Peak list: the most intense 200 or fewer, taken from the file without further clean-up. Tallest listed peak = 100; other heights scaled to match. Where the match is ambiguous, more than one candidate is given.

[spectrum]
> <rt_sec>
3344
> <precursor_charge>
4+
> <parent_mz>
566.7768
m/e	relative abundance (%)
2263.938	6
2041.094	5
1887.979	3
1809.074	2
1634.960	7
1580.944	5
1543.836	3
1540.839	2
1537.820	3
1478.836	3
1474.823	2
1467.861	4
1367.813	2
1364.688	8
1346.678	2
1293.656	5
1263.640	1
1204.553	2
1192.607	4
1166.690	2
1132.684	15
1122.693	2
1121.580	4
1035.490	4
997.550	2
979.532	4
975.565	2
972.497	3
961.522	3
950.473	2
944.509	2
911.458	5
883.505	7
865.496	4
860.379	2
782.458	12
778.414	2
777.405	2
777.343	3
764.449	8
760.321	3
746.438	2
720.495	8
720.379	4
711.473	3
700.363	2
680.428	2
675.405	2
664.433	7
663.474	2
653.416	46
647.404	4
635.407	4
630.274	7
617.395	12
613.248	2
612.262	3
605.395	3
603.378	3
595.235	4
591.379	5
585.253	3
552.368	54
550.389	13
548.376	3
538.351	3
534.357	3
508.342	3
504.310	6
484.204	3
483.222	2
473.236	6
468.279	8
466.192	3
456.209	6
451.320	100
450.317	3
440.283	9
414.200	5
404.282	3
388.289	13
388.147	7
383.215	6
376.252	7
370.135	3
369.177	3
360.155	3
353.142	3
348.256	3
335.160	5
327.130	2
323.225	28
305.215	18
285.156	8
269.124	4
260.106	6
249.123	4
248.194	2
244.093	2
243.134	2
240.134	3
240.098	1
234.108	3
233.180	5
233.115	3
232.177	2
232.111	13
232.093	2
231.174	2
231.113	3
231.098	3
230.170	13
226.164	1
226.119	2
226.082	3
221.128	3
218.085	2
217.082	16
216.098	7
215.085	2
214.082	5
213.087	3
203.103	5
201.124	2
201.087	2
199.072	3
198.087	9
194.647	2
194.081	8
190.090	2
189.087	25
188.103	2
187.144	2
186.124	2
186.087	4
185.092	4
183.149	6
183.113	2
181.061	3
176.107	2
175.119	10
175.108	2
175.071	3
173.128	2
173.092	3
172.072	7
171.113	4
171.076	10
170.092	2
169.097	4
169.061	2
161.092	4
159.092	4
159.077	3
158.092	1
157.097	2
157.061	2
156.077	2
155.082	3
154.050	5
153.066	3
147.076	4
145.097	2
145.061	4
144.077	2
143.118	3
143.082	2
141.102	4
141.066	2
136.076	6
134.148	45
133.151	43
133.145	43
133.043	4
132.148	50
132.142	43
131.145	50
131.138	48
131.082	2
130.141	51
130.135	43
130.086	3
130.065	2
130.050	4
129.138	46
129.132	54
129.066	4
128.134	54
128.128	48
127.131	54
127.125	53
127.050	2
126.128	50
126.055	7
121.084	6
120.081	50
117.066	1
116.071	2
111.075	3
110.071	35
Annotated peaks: internal SG-CO (117.066) | immonium F (120.081) | immonium F iso1 (121.084) | reporter (126.128) | internal SG-H2O (127.050) | reporter (127.125) | reporter (127.131) | reporter (128.128) | reporter (128.134) | reporter (129.132) | reporter (129.138) | reporter (130.135) | reporter (130.141) | internal SA-CO (131.082) | reporter (131.138) | reporter (131.145) | reporter (132.142) | reporter (132.148) | reporter (133.145) | reporter (133.151) | reporter (134.148) | internal SA-H2O (141.066) | internal GL-CO (143.118) | internal NG-CO (144.077) | internal SG (145.061) | internal SS-CO (147.076) | internal SS-H2O (157.061) | internal AN-CO (158.092) | internal SA (159.077) | internal GL (171.113) | internal NG (172.072) | internal SS (175.071) | internal TT-CO (175.108) | internal TT-H2O (185.092) | internal AN (186.087) | internal NT-CO (188.103) | a2 (189.087) | a2 iso1 (190.090) | internal NT-H2O (198.087) | b2-H2O (199.072) | internal TT (203.103) | internal TE-H2O (213.087) | internal SSG-H2O (214.082) | internal SSG-H2O iso1 (215.085) | internal NT (216.098) | b2 (217.082) | b2 iso1 (218.085) | internal FT-CO (221.128) | internal EN-H2O (226.082) | y1²⁺ (226.164) | internal TE (231.098) | internal FT-H2O (231.113) | internal SSG (232.093) | internal LE (243.134) | internal EN (244.093) | internal FT (249.123) | internal NGL (285.156) | tag ion (305.215) | b4-H2O (370.135) | y4-NH3²⁺ (383.215) | b4 (388.147) | internal ENGL (414.200) | y1 (451.320) | b5-H2O (483.222) | b5-NH3 (484.204) | y2-H2O (534.357) | y2 (552.368) | b6-H2O (612.262) | b6-NH3 (613.248) | b6 (630.274) | y3-H2O (635.407) | y3 (653.416) | b7-NH3 (760.321) | y4-H2O (764.449) | b7 (777.343) | y4 (782.458) | b8-H2O (860.379) | y5-H2O (865.496) | y5 (883.505) | y6-H2O (979.532) | y6 (997.550)
Top candidate: SENGLEFTSSGSANTETTK[+304.2071]
Assignment confidence: highly likely
Modifications: a TMTpro tag on K19; Molecular formula: C87[13C]7H151N23[15N]2O39; Cleavages seen: 10 of 18; Source protein: Non-selective voltage-gated ion channel VDAC1 (Vdac1, Q9Z2L0); Position in protein: 35-53; Organism: Rattus norvegicus

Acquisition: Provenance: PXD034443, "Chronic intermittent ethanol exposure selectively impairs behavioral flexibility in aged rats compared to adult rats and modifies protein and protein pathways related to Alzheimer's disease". Sample from Rattus norvegicus. The peptides result from digestion with trypsin. Instrument used: Q Exactive HF.